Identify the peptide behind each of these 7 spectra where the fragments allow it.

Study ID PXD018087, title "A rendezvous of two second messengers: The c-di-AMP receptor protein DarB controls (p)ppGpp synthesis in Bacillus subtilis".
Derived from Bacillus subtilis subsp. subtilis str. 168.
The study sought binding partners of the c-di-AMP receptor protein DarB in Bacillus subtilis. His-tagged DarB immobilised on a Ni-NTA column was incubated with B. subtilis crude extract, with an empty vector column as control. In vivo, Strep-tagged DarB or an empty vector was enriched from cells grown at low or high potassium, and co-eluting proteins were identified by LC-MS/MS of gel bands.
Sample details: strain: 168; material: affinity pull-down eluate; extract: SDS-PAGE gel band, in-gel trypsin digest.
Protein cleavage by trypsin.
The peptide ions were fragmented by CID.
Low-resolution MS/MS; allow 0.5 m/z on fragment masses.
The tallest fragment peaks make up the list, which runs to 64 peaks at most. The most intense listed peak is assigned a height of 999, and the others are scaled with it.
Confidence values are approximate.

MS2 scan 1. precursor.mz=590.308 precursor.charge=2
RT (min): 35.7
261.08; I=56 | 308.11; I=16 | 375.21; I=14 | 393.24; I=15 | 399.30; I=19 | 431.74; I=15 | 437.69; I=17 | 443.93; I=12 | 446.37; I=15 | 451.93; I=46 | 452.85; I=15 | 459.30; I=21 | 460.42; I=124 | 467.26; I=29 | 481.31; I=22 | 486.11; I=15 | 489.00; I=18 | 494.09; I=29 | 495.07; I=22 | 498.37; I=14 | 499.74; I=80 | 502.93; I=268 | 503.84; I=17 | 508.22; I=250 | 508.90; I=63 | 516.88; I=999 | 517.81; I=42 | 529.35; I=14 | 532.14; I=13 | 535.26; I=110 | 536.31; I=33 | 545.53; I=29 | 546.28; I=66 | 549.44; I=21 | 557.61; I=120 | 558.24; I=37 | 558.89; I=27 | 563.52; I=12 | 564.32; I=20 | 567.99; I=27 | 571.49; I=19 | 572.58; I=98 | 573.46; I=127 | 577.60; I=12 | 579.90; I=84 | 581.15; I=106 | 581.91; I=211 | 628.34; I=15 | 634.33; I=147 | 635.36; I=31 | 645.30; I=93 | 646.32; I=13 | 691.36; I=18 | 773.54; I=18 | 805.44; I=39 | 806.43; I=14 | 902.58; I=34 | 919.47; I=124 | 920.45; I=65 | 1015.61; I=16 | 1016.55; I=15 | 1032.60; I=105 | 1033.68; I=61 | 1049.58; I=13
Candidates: {"VAHVQVGNNLE": "high, 99%"}
Mods: none
Elemental formula: C50H82N16O17
Cleavages seen: 5 of 10
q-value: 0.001
Source protein: Cyclic di-AMP receptor B (darB, O31698)
Termini: one end was not made by the enzyme
Interpreted peaks: 516.88 is b10++ | 634.33 is b6 | 919.47 is b9 | 460.42 is b9++ | 535.26 is b5 | 581.15 is prec-H2O++ | 1032.60 is b10 | 645.30 is y6 | 546.28 is y5 | 920.45 is b9 isotope | 1033.68 is b10 isotope | 261.08 is y2 | 805.44 is b8 | 902.58 is b9-NH3 | 536.31 is b5 isotope | 635.36 is b6 isotope | 806.43 is b8 isotope | 646.32 is y6 isotope

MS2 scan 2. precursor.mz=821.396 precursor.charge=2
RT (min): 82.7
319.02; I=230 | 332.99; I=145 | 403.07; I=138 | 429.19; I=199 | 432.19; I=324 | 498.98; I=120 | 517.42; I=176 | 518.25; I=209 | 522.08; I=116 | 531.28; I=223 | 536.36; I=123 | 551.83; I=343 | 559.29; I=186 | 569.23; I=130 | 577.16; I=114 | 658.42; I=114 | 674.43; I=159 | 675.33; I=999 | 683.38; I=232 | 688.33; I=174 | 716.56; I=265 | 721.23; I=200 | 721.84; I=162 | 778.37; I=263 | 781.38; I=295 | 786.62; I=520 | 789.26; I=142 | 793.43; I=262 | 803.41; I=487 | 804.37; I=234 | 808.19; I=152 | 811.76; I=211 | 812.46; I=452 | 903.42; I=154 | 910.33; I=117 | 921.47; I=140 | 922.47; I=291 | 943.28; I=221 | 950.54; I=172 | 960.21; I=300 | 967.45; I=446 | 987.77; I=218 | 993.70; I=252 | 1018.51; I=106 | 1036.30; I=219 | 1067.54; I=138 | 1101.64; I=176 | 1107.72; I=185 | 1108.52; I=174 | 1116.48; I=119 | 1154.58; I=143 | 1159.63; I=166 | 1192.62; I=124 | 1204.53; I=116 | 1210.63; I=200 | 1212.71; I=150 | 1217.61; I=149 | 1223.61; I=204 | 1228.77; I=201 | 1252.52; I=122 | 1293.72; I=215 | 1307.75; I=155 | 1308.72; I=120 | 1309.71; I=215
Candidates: {"YNAADDAVFGSVISGR": "fairly high, 85%"}
Mods: none
Elemental formula: C71H108N20O25
Cleavages seen: 6 of 15
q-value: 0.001
Source protein: Plipastatin synthase subunit B (ppsB, P39846)
Interpreted peaks: 675.33 is y7 | 812.46 is prec-H2O++ | 967.45 is b9 | 432.19 is y4 | 319.02 is y3 | 531.28 is y5 | 1293.72 is y13 | 1210.63 is b12 | 721.23 is b7 | 903.42 is y9-H2O | 921.47 is y9 | 403.07 is b4-NH3 | 1204.53 is y12-H2O

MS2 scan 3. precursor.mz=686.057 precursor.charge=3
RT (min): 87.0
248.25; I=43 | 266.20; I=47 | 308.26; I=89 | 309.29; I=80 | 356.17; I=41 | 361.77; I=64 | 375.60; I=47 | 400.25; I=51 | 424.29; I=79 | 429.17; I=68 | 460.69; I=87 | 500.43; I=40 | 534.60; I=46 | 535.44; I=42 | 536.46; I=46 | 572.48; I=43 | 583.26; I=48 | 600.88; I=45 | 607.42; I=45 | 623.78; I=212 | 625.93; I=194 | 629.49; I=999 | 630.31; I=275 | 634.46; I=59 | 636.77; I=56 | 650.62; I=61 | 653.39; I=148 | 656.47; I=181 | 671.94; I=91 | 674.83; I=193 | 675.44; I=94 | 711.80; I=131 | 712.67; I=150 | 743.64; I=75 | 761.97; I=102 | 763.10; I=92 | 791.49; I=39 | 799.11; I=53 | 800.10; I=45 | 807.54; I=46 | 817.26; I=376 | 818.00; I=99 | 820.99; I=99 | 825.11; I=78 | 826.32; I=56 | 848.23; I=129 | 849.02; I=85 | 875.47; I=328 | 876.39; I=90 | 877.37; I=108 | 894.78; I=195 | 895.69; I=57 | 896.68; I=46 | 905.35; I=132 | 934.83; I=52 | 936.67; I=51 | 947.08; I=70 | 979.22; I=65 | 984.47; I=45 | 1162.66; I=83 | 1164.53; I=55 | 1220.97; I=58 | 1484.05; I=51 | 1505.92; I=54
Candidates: {"VAHVQVGN(deam)NLEHALLVLTK": "medium, 80%", "VAHVQVGNN(deam)LEHALLVLTK": "very low, 15%"}
Source protein: Cyclic di-AMP receptor B (darB, O31698)
Interpreted peaks (top candidate): 629.49 is y17+++ | 875.47 is y16++ | 894.78 is y8 | 625.93 is y11++ | 653.39 is y18+++ | 905.35 is b17++ | 308.26 is b3 | 460.69 is y4 or b9++ | 1162.66 is b11 | 979.22 is y18++ | 650.62 is b12++ | 634.46 is b6 | 895.69 is y8 isotope | 799.11 is b15++ | 934.83 is y17-H2O++ | 1484.05 is b14 | 248.25 is y2

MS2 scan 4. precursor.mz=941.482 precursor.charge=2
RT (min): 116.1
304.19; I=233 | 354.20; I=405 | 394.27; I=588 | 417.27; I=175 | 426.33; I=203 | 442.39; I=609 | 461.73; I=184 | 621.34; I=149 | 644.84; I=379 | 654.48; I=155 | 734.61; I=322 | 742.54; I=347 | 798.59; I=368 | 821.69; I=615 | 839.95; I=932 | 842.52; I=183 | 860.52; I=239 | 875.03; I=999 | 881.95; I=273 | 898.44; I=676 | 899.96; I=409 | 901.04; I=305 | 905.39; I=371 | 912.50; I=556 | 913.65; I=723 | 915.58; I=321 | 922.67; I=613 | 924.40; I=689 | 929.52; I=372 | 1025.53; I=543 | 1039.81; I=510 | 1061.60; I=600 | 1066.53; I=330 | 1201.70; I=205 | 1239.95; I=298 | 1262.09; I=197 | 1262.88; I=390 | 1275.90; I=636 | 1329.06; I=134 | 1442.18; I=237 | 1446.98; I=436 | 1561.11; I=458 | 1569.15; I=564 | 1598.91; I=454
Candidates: {"GLIGTNM(ox)IMNSIFGLER": "high, 98%"}
Mods: oxidation on M7
Elemental formula: C81H136N22O25S2
Cleavages seen: 8 of 16
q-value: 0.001
Source protein: Cyclic di-AMP receptor B (darB, O31698)
Termini: one end was not made by the enzyme
Interpreted peaks: 821.69 is y7 | 442.39 is b5 | 1061.60 is b10 | 1598.91 is y14 | 929.52 is b9-H2O | 798.59 is b8-H2O | 1066.53 is y9 | 734.61 is y6 | 304.19 is y2 | 417.27 is y3 | 621.34 is y5

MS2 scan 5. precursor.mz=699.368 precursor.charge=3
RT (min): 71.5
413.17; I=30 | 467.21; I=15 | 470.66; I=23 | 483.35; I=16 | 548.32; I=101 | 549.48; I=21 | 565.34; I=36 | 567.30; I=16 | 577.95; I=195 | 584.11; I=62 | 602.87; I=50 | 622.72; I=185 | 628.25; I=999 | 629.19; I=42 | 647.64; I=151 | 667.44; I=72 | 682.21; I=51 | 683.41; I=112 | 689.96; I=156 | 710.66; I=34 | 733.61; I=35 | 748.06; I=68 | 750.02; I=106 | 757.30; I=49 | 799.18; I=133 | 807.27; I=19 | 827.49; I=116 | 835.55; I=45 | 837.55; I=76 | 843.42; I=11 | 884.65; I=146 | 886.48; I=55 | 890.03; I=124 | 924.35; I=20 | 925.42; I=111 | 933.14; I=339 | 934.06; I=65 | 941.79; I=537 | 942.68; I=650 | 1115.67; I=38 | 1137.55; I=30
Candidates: {"TINNGTLQ(deam)VPGANIHYQVR": "low, 40%", "TINN(deam)GTLQVPGANIHYQVR": "very low, 35%"}
Interpreted peaks (top candidate): 628.25 is y17+++ | 942.68 is b9 | 941.79 is y17++ | 577.95 is y10++ | 884.65 is y16++ | 799.18 is y14++ | 827.49 is y15++ | 925.42 is b9-NH3 | 548.32 is y4-NH3 | 565.34 is y4 | 1137.55 is y10-NH3 | 549.48 is y4-NH3 isotope | 843.42 is b8

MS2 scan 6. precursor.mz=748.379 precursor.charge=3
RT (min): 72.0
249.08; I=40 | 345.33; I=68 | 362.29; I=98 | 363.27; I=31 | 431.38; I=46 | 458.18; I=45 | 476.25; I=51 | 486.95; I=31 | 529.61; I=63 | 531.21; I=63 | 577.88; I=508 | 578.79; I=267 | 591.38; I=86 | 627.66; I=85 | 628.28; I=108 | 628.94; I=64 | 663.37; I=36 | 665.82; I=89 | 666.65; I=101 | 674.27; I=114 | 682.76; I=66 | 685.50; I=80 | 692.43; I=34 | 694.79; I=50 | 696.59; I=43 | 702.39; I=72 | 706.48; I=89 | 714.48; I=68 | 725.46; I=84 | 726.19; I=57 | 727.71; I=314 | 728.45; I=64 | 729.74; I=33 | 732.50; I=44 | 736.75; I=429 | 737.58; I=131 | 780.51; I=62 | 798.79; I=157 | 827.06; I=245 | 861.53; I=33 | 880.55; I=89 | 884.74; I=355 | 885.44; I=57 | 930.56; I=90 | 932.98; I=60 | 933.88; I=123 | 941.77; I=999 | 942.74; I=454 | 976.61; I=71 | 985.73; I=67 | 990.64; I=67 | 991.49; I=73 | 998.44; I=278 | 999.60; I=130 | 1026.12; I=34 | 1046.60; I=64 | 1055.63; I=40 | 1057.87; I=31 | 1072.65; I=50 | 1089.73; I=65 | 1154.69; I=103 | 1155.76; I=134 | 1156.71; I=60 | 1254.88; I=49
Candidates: {"M(ox)TINN(deam)GTLQVPGANIHYQVR": "fairly high, 90%", "M(ox)TINNGTLQ(deam)VPGANIHYQVR": "very low, 5%"}
Mods: oxidation on M1 and deamidation on N5
Elemental formula: C96H155N29O31S
Cleavages seen: 10 of 19
Source protein: Uncharacterized hydrolase YraK (yraK, O07937)
Interpreted peaks (top candidate): 941.77 is y17++ | 577.88 is y10++ | 884.74 is y16++ | 998.44 is y18++ | 827.06 is y15++ | 798.79 is y14++ | 628.28 is y17+++ | 1154.69 is y10 | 362.29 is b3 | 665.82 is y18+++ | 591.38 is b5 | 627.66 is y11++ | 685.50 is y5-NH3 | 702.39 is y5 | 990.64 is b9 | 985.73 is b18++ | 1089.73 is b10 | 529.61 is y9++ | 476.25 is b4 | 249.08 is b2 | 363.27 is b3 isotope

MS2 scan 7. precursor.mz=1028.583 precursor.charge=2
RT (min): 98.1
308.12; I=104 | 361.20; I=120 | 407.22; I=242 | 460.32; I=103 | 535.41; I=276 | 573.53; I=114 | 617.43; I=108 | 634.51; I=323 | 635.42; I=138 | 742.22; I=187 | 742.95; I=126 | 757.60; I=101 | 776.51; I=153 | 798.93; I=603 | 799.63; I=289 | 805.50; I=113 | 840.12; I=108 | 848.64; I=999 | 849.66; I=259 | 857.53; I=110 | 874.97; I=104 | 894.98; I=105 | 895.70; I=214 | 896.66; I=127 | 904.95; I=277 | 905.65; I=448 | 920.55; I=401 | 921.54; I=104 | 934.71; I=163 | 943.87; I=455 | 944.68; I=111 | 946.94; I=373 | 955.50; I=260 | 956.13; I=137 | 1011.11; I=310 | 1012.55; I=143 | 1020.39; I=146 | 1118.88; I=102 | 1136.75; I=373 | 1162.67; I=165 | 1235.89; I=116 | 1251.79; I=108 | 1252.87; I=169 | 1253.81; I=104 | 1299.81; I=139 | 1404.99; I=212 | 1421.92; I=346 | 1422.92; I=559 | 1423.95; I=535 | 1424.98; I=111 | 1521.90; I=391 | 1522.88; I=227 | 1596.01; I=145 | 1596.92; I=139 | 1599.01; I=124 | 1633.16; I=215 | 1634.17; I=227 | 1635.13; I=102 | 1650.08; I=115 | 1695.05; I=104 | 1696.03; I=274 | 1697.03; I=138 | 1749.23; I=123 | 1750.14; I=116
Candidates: {"VAHVQVGNN(deam)LEHALLVLTK": "high, 99%"}
Mods: deamidation on N9
Elemental formula: C92H154N26O27
Cleavages seen: 12 of 18
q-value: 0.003
Source protein: Cyclic di-AMP receptor B (darB, O31698)
Interpreted peaks: 848.64 is b16++ | 798.93 is b15++ | 1422.92 is y13 | 1423.95 is y13 isotope | 943.87 is y17++ | 920.55 is b9 | 1521.90 is y14 | 1136.75 is y10 | 634.51 is b6 | 535.41 is b5 | 1696.03 is b16 | 407.22 is b4 | 1522.88 is y14 isotope | 1162.67 is b11 | 1299.81 is b12 | 635.42 is b6 isotope | 1697.03 is b16 isotope | 361.20 is y3 | 1650.08 is y15 | 573.53 is y5 | 805.50 is b8 | 617.43 is b6-NH3 | 1251.79 is y11 | 308.12 is b3 | 921.54 is b9 isotope | 460.32 is y4 | 757.60 is y7